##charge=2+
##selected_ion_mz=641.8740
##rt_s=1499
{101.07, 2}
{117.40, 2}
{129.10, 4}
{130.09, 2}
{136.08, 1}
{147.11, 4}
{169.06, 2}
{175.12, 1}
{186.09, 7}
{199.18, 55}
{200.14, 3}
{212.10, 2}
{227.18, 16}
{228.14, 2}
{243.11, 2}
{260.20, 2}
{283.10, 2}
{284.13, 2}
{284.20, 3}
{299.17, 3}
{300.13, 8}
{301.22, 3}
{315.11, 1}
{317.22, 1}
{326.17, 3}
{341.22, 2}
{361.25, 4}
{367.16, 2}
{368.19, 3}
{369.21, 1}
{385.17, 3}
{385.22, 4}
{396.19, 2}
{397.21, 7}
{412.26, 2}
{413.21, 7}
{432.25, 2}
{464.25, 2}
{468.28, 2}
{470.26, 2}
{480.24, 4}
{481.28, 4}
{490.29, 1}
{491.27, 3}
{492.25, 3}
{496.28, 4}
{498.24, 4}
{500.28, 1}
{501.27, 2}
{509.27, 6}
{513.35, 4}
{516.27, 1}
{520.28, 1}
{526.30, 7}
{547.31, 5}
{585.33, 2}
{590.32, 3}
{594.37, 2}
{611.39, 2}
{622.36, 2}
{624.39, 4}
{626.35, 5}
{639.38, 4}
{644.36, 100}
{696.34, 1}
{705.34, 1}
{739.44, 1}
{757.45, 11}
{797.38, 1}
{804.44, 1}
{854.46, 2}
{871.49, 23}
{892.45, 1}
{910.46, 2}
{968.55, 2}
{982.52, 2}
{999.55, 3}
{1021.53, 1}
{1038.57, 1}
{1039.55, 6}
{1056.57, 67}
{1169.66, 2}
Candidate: LIGQNIPGETIK (prob. 99%)
PTMs: none | Monoisotopic mass: 1281.7293 Da | Explained intensity: 82% | Precursor neutral mass: 1281.733 Da
Labelled peaks:
147.11,y1
260.20,y2
361.25,y3
490.29,y4
547.31,y5
644.36,y6
757.45,y7
871.49,y8
999.55,y9
500.28,y9^2
1056.57,y10
1169.66,y11
585.33,y11^2
227.18,b2
284.20,b3
412.26,b4
526.30,b5
639.38,b6
129.10,y1-H2O
130.09,y1-NH3
626.35,y6-H2O
739.44,y7-H2O
854.46,y8-NH3
982.52,y9-NH3
491.27,y9-H2O^2
1039.55,y10-NH3
520.28,y10-NH3^2
509.27,b5-NH3
622.36,b6-NH3
199.18,a2
611.39,a6
186.09,int(GQ)
200.14,int(NI-CO)
228.14,int(NI)
243.11,int(QN)
284.13,int(PGE)
299.17,int(IGQ)
300.13,int(GQN)
385.17,int(PGET)
397.21,int(IPGE)
413.21,int(IGQN)
101.07,Q immonium

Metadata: Organisms in this study: Cellulophaga lytica and Pseudosulfitobacter pseudonitzschiae. Conditions of this sample: material: cells from agar colonies; medium: RMAR agar (1.2% agar). Proteolytic enzyme: trypsin. Instrument: Orbitrap Exploris 480 (fragmentation by HCD).